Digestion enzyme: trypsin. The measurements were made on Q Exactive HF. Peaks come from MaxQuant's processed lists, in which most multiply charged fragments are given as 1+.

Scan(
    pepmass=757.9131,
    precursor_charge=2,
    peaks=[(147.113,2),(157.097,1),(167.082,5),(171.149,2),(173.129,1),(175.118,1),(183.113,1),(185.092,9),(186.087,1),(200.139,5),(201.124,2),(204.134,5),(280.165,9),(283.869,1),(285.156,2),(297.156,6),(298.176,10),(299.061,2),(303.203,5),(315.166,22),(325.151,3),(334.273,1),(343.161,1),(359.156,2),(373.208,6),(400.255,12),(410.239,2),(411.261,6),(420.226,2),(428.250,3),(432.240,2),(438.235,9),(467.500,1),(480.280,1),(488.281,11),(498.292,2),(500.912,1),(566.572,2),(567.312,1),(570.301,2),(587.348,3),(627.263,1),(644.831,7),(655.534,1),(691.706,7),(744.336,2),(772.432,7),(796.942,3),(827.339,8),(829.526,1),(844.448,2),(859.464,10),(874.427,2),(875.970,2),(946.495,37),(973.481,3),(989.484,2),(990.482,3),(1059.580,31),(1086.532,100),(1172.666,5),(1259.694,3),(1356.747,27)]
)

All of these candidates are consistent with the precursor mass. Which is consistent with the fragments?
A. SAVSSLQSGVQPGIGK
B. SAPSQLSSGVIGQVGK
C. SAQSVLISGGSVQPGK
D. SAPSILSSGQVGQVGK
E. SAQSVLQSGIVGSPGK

Best fit: D

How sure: 99%
Explained peaks: 147.11 [y1+] | 204.13 [y2+] | 280.17 [internal PSI-H2O] | 285.16 [internal GQV] | 298.18 [internal PSI] | 303.20 [y3+] | 315.17 [a4+] | 325.15 [b4-H2O+] | 343.16 [b4+] | 411.26 [internal PSIL] | 438.24 [b5-H2O+] | 488.28 [y5+] | 498.29 [internal PSILS] | 587.35 [y6+] | 772.43 [y8+] | 859.46 [y9+] | 946.50 [y10+] | 1059.58 [y11+] | 1172.67 [y12+] | 1259.69 [y13+] | 1356.75 [y14+]